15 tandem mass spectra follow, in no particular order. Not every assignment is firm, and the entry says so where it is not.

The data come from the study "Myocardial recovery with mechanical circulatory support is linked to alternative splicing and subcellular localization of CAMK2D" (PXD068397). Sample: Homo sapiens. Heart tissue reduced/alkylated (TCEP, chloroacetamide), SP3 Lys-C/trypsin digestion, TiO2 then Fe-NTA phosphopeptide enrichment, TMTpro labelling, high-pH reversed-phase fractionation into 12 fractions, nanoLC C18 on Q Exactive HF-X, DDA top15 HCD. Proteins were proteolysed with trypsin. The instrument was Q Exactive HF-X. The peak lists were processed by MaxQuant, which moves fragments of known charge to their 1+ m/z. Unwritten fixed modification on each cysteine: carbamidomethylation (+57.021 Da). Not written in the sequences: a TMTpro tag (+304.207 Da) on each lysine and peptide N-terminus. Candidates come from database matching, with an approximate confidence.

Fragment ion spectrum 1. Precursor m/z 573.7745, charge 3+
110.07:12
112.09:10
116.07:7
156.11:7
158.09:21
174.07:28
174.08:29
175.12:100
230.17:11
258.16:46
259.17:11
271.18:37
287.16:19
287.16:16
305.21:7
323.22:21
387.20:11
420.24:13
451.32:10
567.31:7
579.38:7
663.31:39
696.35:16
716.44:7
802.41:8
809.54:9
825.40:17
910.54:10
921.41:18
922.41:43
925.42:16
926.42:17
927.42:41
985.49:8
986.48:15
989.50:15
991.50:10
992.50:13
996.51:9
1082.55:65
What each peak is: no assignments
ID: unknown

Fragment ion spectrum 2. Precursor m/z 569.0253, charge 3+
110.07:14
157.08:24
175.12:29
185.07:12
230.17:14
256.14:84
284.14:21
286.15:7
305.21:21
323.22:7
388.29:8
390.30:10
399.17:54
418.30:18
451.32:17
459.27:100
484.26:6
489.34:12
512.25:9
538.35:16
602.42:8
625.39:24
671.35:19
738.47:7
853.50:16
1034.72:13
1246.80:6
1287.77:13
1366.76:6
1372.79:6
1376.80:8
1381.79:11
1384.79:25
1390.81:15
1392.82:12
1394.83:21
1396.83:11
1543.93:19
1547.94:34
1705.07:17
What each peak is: no assignments
ID: no peptide assigned

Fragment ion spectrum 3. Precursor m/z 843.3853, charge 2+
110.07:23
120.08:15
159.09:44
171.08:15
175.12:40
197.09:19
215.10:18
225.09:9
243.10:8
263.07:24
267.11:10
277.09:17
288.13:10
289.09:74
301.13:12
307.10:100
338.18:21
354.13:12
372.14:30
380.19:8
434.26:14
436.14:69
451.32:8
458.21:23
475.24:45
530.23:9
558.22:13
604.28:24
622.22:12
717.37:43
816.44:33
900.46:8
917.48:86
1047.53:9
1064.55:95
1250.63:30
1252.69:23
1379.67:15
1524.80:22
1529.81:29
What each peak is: no assignments
ID: none found

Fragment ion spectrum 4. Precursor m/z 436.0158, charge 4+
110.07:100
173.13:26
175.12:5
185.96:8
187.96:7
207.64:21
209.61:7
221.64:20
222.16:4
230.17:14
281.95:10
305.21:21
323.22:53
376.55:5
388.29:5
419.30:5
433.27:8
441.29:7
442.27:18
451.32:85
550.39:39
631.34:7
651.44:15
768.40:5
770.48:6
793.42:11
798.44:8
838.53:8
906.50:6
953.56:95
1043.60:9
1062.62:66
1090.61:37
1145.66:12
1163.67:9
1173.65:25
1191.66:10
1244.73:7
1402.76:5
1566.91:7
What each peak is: no assignments
ID: no peptide assigned

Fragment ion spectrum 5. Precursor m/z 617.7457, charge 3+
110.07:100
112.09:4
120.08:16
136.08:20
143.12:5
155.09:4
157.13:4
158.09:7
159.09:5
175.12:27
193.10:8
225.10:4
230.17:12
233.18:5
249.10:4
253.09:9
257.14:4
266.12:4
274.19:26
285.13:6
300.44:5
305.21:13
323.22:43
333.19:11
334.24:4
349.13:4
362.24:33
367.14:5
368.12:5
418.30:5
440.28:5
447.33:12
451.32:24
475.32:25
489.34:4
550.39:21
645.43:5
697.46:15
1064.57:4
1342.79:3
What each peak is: no assignments
ID: unidentified

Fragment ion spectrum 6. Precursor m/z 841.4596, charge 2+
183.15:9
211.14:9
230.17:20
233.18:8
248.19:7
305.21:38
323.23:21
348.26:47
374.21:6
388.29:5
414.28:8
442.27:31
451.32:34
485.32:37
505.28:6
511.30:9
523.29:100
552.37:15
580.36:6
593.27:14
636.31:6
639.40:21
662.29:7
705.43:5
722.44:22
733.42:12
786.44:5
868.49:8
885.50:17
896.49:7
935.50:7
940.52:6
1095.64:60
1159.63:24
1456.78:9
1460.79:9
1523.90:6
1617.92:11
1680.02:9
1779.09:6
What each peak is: no assignments
ID: unknown

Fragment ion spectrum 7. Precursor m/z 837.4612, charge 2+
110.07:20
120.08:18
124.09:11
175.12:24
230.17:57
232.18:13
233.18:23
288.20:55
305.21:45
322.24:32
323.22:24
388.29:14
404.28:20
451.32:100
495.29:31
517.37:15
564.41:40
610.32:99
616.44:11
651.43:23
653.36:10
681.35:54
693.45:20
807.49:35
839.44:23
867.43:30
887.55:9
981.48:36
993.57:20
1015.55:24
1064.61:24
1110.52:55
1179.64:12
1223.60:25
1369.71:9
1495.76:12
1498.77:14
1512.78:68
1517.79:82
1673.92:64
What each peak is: no assignments
ID: unidentified

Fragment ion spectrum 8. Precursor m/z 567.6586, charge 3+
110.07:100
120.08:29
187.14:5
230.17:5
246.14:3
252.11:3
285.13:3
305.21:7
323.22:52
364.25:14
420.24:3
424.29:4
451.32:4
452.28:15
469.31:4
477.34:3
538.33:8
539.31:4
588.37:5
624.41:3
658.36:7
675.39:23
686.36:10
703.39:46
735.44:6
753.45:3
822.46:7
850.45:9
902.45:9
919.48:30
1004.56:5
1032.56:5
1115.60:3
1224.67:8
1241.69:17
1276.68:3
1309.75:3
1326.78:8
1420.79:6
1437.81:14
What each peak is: no assignments
ID: unassigned

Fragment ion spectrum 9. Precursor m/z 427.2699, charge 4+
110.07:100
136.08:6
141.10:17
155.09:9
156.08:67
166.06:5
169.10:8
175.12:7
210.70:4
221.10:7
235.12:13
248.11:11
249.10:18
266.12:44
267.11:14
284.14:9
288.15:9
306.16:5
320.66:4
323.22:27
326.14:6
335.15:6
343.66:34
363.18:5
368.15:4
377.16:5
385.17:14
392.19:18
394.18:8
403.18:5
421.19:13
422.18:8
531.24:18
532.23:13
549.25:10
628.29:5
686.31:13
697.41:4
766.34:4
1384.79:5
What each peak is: no assignments
ID: no reliable match

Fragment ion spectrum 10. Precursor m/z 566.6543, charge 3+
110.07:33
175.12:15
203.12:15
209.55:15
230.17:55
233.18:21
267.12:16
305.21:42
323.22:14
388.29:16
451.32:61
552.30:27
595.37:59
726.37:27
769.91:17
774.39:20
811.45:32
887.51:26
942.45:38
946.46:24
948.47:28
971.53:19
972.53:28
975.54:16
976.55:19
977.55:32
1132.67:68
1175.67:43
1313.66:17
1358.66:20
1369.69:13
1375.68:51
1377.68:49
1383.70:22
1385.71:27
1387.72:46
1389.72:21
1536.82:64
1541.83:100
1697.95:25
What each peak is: no assignments
ID: unknown

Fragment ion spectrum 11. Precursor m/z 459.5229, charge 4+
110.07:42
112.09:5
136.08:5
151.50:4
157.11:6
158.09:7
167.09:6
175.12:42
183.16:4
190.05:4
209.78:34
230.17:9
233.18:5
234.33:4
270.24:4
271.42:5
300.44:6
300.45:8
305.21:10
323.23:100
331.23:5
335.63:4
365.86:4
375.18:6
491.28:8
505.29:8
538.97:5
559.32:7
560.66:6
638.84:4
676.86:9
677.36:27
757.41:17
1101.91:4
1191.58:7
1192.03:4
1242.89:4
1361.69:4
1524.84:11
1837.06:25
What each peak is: no assignments
ID: unidentified

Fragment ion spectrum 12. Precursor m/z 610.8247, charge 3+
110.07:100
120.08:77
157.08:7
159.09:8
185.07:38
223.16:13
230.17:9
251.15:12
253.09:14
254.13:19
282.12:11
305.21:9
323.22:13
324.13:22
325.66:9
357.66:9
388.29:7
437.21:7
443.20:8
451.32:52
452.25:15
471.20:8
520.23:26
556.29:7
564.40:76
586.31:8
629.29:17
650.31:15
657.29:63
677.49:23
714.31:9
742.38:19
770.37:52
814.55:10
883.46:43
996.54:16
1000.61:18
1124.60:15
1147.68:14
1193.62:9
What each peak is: no assignments
ID: no peptide assigned

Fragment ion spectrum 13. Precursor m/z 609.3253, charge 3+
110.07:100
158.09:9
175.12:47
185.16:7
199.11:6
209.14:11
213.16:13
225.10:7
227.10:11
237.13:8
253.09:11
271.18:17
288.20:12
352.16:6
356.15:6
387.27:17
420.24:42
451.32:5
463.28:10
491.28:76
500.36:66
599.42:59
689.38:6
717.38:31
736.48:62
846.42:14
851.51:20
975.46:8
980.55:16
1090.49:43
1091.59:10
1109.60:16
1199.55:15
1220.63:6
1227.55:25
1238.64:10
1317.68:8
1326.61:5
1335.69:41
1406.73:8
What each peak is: no assignments
ID: not identified

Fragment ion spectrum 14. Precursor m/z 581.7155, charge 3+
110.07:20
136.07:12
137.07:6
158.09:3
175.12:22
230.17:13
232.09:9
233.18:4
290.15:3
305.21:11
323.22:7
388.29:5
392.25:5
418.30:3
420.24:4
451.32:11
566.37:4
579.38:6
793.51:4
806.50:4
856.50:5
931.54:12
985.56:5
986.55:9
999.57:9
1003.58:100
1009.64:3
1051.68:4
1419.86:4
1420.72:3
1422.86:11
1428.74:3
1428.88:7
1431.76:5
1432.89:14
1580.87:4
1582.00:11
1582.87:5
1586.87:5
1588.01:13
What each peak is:
451.32,y1
579.38,y2
806.50,y4
392.25,b1
1051.68,b4
305.21,cleaved tag
ID: SIKNIQK
Confidence in the match: probable
Molecular formula: C60[13C]21H142N14[15N]6O20
Calculated mass: 1742.1236 Da
Bond coverage: 5 of 6
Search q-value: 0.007
Protein: ATP synthase F(1) complex subunit gamma, mitochondrial (ATP5F1C, P36542)

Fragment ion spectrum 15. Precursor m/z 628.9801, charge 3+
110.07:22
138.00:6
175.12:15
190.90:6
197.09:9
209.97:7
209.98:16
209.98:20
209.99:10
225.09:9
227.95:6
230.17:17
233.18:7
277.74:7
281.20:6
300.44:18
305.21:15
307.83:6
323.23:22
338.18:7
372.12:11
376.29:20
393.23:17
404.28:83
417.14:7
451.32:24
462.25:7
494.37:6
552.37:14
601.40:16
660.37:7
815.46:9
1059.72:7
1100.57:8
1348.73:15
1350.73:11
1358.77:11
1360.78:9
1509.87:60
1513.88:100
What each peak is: no assignments
ID: none found